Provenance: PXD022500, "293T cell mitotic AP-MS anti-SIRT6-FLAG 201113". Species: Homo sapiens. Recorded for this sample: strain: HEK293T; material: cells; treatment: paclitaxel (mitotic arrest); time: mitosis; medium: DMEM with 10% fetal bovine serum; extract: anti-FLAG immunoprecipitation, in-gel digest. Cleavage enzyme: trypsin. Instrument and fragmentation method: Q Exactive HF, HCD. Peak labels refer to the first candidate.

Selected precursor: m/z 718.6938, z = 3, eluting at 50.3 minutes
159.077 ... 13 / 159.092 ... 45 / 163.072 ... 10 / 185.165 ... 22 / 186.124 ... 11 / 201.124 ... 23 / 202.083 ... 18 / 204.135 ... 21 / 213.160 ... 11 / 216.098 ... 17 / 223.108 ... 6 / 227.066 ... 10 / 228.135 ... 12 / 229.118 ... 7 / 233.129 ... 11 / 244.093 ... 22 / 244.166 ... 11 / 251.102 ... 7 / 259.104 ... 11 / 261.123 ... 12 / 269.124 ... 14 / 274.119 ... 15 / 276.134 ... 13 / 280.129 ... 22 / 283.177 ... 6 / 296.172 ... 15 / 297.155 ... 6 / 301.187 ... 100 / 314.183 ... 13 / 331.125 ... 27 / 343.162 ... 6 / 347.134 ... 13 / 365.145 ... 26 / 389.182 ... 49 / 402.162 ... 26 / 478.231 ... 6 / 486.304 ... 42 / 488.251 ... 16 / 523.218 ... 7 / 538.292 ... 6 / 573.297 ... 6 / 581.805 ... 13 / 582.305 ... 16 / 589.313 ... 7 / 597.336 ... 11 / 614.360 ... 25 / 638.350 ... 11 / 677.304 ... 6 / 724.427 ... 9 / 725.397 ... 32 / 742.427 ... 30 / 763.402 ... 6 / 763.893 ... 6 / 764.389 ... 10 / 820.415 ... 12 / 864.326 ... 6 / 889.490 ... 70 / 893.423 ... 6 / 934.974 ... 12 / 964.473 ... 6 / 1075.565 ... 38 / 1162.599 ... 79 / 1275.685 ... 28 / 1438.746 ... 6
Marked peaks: 159.08 is b2+; 159.09 is immonium W; 186.12 is y2-H2O+; 201.12 is int LS; 202.08 is int NS; 204.14 is y2+; 216.10 is int SQ; 223.11 is int SY-CO; 228.14 is int IN; 229.12 is int DI; 244.09 is int QD; 251.10 is int SY; 269.12 is b3-H2O+; 274.12 is int SW; 276.13 is int FQ; 283.18 is y3-H2O+; 301.19 is y3+; 314.18 is int QK(cam); 331.13 is int SQD; 343.16 is int DIN; 347.13 is int NSY-H2O; 365.15 is int NSY; 402.16 is b4+; 478.23 is int INSY; 486.30 is y4+; 538.29 is y8++; 573.30 is y9-NH3++; 581.81 is y9++; 582.31 is y9++ iso1; 589.31 is int FQQK(cam); 597.34 is y5-NH3+; 614.36 is y5+; 638.35 is y10++; 725.40 is y6-NH3+; 742.43 is y6+; 763.40 is y12++; 820.42 is y13++; 889.49 is y7+; 1075.57 is y8+; 1162.60 is y9+; 1275.69 is y10+; 1438.75 is y11+
Peptide call: ASQDINSYLSWFQQK(cam)PGK
Reliability: 0.90
Other possibilities: nothing close
Formula: C97H144N26O30 | Monoisotopic mass: 2153.0542 Da | Error: +2.5 ppm | Bond coverage: 14 of 17 | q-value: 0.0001